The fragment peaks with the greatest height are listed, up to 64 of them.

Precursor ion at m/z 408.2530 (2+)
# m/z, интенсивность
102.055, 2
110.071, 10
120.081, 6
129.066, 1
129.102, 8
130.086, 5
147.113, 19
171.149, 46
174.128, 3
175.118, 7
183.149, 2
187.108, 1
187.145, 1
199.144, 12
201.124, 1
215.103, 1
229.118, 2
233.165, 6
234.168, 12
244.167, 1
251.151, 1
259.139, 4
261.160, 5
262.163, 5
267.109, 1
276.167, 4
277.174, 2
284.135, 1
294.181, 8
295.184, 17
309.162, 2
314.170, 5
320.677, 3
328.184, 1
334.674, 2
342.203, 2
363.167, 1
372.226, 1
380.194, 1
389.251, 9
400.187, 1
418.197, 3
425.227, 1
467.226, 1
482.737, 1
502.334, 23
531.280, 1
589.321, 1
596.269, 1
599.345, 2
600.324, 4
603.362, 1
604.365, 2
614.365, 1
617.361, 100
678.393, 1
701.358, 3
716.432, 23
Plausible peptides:
- VVDLLTR (confidence 99%)
Formula: C36H66N10O11
Precursor error: +0.2 ppm
Bond coverage: 6 of 6
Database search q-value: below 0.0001
Taxon: Akkermansia muciniphila
Peaks accounted for: a2 171.149; y1 175.118; VD-CO internal 187.108; b2 199.144; DL-CO internal 201.124; VD internal 215.103; DL internal 229.118; y2-NH3 259.139; y2 276.167; b3 314.170; VDL internal 328.184; DLL internal 342.203; y3-NH3 372.226; y3 389.251; y4 502.334; y5-H2O 599.345; y5 617.361; y6 716.432

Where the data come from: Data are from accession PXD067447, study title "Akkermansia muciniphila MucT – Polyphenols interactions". Taxon: Akkermansia muciniphila ATCC BAA-835. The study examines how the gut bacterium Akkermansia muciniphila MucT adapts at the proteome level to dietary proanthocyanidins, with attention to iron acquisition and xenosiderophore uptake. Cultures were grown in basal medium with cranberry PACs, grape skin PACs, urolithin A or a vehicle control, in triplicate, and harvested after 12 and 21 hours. Sample details: strain: MucT (ATCC BAA-835); material: cells; medium: basal medium; treatment: vehicle control; time: 21 h. Digested with trypsin. Fragmentation by HCD; spectra measured on Orbitrap Exploris 480.